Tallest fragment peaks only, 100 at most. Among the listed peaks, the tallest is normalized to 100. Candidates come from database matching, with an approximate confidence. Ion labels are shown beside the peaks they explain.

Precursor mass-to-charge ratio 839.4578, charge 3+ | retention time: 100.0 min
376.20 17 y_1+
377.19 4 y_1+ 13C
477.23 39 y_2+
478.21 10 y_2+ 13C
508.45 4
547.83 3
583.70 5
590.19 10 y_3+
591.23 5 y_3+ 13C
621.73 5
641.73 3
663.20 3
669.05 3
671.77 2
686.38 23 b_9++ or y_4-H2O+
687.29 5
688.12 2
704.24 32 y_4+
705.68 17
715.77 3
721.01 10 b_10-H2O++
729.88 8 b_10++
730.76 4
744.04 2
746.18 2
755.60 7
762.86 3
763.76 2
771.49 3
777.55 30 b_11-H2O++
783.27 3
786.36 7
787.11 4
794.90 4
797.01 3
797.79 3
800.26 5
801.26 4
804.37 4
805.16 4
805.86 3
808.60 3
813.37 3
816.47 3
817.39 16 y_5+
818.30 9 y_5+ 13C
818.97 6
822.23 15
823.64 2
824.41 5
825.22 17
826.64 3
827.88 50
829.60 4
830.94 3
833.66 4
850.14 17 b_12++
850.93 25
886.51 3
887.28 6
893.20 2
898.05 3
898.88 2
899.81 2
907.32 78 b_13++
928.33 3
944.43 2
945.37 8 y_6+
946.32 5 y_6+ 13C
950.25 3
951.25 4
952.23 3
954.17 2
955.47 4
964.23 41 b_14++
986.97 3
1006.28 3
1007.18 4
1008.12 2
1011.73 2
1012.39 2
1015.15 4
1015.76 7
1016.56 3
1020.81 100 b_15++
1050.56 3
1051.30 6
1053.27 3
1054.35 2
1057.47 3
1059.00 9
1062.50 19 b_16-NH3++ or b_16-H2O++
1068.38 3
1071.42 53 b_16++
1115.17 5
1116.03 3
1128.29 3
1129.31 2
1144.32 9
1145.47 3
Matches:
1. (+229.16)-HDMLAW(+31.99)INESLQLNLTK(+229.16) (confidence 65%)
2. (+229.16)-HDM(+31.99)LAWINESLQLNLTK(+229.16) (confidence 15%)
The peaks do not settle the modification site.

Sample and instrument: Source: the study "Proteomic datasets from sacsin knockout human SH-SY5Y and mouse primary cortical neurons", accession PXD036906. Sampled organism(s): Mus musculus. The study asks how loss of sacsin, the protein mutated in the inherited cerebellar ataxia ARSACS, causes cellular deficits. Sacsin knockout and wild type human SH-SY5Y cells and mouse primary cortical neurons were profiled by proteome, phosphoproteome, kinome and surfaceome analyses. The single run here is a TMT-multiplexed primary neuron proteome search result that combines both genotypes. enzyme=trypsin. Fragmentation method: CID. Fragment tolerance: 0.5 m/z.